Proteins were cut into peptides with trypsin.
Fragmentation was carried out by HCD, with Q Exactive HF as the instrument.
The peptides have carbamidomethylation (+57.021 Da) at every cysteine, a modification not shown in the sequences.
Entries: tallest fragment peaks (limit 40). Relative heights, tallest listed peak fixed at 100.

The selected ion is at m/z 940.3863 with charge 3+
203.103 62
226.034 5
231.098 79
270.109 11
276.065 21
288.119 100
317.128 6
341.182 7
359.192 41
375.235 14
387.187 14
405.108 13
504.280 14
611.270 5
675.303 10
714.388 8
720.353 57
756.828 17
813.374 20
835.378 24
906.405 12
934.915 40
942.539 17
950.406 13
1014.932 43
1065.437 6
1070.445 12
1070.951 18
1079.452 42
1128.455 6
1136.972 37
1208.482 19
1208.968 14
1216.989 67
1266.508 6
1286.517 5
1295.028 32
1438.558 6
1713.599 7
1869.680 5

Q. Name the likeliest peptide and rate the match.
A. TEGVCDECGGELYQRDDDSEETVR
Confidence: confident
Alternative assignments: n/a

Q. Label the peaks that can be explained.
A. 203.103 a2 | 231.098 b2 | 270.109 b3-18 | 276.065 internal-CD | 288.119 b3 | 317.128 internal-GVC | 359.192 a4 | 375.235 y3 | 387.187 b4 | 405.108 internal-CDE | 504.280 y4 | 611.270 y10(2+) | 675.303 y11(2+) | 720.353 y6 | 756.828 y12(2+) | 813.374 y13(2+) | 835.378 y7 | 906.405 y15(2+) | 934.915 y16(2+) | 950.406 y8 | 1014.932 y17(2+) | 1065.437 y9 | 1070.445 y18-18(2+) | 1070.951 y18-18(2+) M+1 | 1079.452 y18(2+) | 1128.455 y19-17(2+) | 1136.972 y19(2+) | 1216.989 y20(2+) | 1266.508 y21(2+) | 1286.517 y22-17(2+) | 1295.028 y22(2+)

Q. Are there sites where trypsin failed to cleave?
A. Yes: after R15 (1 in all).

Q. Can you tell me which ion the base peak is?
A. The signal at m/z 288.119 corresponds to b3, namely the first 3 residues (TEG), charge 1+.

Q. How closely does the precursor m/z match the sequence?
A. With a calculated m/z of 940.3837, the error comes to +2.7 ppm.